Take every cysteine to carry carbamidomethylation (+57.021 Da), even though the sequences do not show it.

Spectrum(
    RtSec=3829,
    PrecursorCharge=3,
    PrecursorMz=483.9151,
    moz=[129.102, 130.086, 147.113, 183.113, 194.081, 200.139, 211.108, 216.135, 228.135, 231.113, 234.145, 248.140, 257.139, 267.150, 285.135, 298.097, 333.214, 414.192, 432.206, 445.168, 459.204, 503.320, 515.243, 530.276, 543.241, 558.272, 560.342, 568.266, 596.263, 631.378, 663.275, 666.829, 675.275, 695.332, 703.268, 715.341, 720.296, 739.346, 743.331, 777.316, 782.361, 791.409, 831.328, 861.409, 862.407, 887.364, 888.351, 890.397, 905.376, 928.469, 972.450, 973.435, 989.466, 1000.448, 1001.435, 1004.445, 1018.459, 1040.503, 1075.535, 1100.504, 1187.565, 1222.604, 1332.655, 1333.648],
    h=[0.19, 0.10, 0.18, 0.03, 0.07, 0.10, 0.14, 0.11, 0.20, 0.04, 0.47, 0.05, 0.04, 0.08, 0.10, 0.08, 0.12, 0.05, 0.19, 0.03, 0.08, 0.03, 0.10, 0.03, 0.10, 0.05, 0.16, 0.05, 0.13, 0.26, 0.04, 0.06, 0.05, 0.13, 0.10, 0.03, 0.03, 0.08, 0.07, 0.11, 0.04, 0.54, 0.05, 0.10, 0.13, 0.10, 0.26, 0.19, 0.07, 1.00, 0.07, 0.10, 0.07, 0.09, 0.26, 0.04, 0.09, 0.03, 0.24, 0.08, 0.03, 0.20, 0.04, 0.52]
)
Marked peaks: 928.469 -> y9 | 791.409 -> y8 | 1333.648 -> y12-NH3 | 234.145 -> y2 | 631.378 -> y7 | 1075.535 -> y10 | 1222.604 -> y11 | 228.135 -> b2 | 890.397 -> b7 | 432.206 -> int FFH | 129.102 -> y1-H2O | 147.113 -> y1 | 560.342 -> y6 | 211.108 -> b2-NH3 | 862.407 -> a7 | 333.214 -> y3 | 216.135 -> y2-H2O | 285.135 -> int FH | 130.086 -> y1-NH3 | 200.139 -> a2 | 298.097 -> int HC | 1100.504 -> b10-NH3 | 666.829 -> y12-H2O^2+ | 1004.445 -> b9 | 257.139 -> int FH-CO | 1332.655 -> y12-H2O | 445.168 -> int FHC | 503.320 -> y5
Rank 1: VQFFHCAGGLVSK (99%)
Modifications: only the fixed ones | Molecular formula: C66H100N18O17S | Theoretical neutral mass: 1448.7235 Da | Precursor mass error: +0.0 ppm | Explained intensity: 66% | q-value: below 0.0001

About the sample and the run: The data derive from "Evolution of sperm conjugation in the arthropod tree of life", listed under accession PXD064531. Sample details: organism: Cuerna striata; material: spermatostyles (pooled from several males); extract: SDS-PAGE gel slice, in-gel tryptic digest; fraction: gel slice 3. Protease: trypsin. Run on Orbitrap Fusion Lumos.